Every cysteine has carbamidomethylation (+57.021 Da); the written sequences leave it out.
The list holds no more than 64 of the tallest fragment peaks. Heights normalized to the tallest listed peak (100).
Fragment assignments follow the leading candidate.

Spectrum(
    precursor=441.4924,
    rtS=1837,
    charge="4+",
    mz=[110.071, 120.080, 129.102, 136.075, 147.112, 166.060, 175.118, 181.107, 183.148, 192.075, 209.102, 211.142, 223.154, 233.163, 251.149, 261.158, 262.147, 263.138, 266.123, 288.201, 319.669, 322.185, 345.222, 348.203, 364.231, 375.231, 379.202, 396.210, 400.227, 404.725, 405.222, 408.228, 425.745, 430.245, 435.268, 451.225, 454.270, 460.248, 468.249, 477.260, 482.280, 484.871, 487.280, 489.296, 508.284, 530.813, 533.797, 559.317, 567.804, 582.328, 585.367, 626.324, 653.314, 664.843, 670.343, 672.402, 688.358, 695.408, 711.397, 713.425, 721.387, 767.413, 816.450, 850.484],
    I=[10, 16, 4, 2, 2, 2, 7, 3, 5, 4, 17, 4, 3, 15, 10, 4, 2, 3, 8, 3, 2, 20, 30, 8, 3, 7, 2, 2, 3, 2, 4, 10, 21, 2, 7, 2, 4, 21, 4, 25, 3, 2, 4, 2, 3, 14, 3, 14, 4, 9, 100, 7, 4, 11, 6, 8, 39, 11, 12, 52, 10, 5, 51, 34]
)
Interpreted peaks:
y1	175.118
y2	288.201
y3	345.222
y4	460.248
y5	559.317
y6	688.358
y7	816.450
y8^2	477.260
y9^2	533.797
y11^2	664.843
y12^2	721.387
b2	209.102
b3	322.185
b4	435.268
y6-H2O	670.343
y8-H2O^2	468.249
a2	181.107
int(HL-CO)	223.154
int(LF-CO)	233.163
int(HL)	251.149
int(LF)	261.158
int(HLL)	364.231
int(LHKE)	508.284
imm(H)	110.071
imm(F)	120.080
Top candidate: AHLLFDLHKEVDGLR
Reliability: 99%
Close rivals: none close
Calculated mass: 1761.9526 Da
Share of listed intensity explained: 47%
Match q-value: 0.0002
Order taken from the database: A1-H2, F5-D6

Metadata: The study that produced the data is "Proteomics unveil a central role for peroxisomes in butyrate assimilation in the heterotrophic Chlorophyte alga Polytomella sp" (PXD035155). Sample source (organism): Polytomella sp. SAG 198.80. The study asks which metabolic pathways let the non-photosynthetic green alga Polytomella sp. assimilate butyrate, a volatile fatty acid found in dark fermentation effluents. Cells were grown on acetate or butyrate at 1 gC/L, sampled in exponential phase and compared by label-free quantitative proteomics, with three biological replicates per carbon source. Total cell proteins stacked in 12% SDS-PAGE, in-gel trypsin digestion; nanoLC-MS/MS on Ultimate 3000 RSLCnano with C18 column (80 min gradient) and Q Exactive HF; label-free MS1 quantification. Conditions of this sample: strain: SAG 198.80; material: cells; medium: HAP medium with acetate (1 gC/L); time: exponential growth phase. Protein digestion was performed with trypsin. The experiment used Q Exactive HF as its mass spectrometer.